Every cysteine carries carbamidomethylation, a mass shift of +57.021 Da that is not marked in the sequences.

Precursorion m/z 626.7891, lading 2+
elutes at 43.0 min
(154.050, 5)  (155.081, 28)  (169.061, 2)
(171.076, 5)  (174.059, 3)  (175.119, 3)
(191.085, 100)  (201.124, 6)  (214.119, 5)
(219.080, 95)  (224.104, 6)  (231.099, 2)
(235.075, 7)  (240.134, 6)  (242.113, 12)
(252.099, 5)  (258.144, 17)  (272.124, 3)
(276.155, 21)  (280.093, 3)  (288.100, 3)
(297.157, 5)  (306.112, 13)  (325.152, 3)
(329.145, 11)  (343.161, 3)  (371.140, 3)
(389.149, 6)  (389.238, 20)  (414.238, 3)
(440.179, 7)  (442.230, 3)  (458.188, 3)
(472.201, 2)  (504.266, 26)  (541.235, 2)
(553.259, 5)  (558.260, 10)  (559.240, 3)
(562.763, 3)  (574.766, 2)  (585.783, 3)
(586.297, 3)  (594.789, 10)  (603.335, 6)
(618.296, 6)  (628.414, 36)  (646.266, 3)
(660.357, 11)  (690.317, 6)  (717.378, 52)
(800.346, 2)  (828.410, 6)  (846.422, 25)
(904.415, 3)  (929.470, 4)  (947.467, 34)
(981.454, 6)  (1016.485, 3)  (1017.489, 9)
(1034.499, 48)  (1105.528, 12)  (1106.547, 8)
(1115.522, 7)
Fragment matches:
| m/z | ion |
|---|---|
| 276.155 | y2+ |
| 389.238 | y3+ |
| 504.266 | y4+ |
| 603.335 | y5+ |
| 660.357 | y6+ |
| 717.378 | y7+ |
| 846.422 | y8+ |
| 947.467 | y9+ |
| 1034.499 | y10+ |
| 1105.528 | y11+ |
| 219.080 | b2+ |
| 306.112 | b3+ |
| 258.144 | y2-H2O+ |
| 828.410 | y8-H2O+ |
| 1016.485 | y10-H2O+ |
| 155.081 | b2-CH4SO+ |
| 242.113 | b3-CH4SO+ |
| 288.100 | b3-H2O+ |
| 343.161 | b4-CH4SO+ |
| 389.149 | b4-H2O+ |
| 472.201 | b5-CH4SO+ |
| 800.346 | b9-CH4SO+ |
| 191.085 | a2+ |
| 594.789 | precursor-CH4SO++ |
| 214.119 | GGV internal |
| 231.099 | TE internal |
| 272.124 | GVD internal |
| 329.145 | GGVD internal |
Top hit: M[+15.9949]ASTEGGVDIEK
How sure: 0.99
Molecular formula: C50H85N13O22S
Precursor mass error: -1.3 ppm
Bonds covered: 10 of 11
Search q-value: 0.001
Protein: Succinate--CoA ligase [ADP-forming] subunit beta (sucC, P53593)
Cleavage: one end was not made by the enzyme
Residues whose order the peaks leave open: E11-K12

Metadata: The sample comes from Pseudomonas aeruginosa PAO1. Experimental condition: material: cells; medium: M9 minimal medium; time: 16 h (mid-log phase). Protease used: trypsin. The instrument in this experiment was Q Exactive.